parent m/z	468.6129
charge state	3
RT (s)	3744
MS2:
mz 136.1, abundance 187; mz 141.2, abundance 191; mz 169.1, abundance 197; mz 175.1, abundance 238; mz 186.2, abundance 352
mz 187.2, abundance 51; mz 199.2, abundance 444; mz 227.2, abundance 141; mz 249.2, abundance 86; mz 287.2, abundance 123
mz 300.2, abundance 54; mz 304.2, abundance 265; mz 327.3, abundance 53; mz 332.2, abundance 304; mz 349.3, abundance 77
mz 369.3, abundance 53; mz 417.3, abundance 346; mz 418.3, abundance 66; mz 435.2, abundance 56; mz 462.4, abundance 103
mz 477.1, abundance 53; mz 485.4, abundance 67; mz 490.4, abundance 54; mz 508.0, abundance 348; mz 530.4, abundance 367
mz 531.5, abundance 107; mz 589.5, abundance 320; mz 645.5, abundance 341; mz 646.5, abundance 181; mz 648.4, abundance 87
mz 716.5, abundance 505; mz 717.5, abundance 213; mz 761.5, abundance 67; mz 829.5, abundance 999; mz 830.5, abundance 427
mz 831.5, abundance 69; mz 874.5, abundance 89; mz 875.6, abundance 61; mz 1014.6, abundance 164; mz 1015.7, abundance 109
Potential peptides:
1. LLYK(cam)LADLIER (0.90)
PTMs: carbamidomethylation on K4 | Elemental formula: C65H110N16O18 | Matched intensity: 76% | Backbone bonds with an ion: 9 of 10 | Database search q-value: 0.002 | Neutral mass: 1402.817 Da | Residues the ladder does not order: none
Matched peaks: {"136.1": "Y immonium", "175.1": "y1", "199.2": "a2", "227.2": "b2", "287.2": "y2-NH3", "304.2": "y2", "417.3": "y3", "418.3": "y3 iso1", "485.4": "b8-H2O++", "508.0": "y8++", "530.4": "y4", "531.5": "y4 iso1", "589.5": "y9++", "645.5": "y5", "646.5": "y5 iso1", "716.5": "y6", "717.5": "y6 iso1", "829.5": "y7", "830.5": "y7 iso1", "874.5": "b7", "875.6": "b7 iso1", "1014.6": "y8", "1015.7": "y8 iso1"}

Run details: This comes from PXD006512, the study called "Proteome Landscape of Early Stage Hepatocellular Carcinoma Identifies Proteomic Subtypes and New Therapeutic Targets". Sample organism: Homo sapiens. Digestion was done with trypsin. Mass spectrometer: Orbitrap Fusion. Fragmentation method: HCD. MS2 resolution: low (0.5 m/z tolerance).